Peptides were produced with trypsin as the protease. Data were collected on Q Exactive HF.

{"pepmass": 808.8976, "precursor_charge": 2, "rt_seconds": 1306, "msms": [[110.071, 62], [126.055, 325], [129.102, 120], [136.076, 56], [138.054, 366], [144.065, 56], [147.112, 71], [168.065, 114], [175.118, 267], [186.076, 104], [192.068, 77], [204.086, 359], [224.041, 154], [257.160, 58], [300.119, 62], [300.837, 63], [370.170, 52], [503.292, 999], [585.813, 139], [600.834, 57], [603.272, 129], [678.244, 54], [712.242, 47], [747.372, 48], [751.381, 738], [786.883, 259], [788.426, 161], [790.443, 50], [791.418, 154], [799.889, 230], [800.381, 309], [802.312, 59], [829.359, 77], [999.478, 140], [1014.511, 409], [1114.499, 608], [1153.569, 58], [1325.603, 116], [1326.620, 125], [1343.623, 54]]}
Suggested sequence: DTTERPEAVDAGTVR - high
PTMs: none | Precursor mass error: +0.3 ppm | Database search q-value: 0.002
Peak annotations: y1 = 175.12, y2-17 = 257.16, b3-18 = 300.12, y5 = 503.29, y11^2 = 585.81, b5 = 603.27, y14^2 = 751.38, y8 = 788.43, p-18^2 = 799.89, p-17^2 = 800.38, b7 = 829.36, b9 = 999.48, y10 = 1014.51, b10 = 1114.50, b13-18 = 1325.60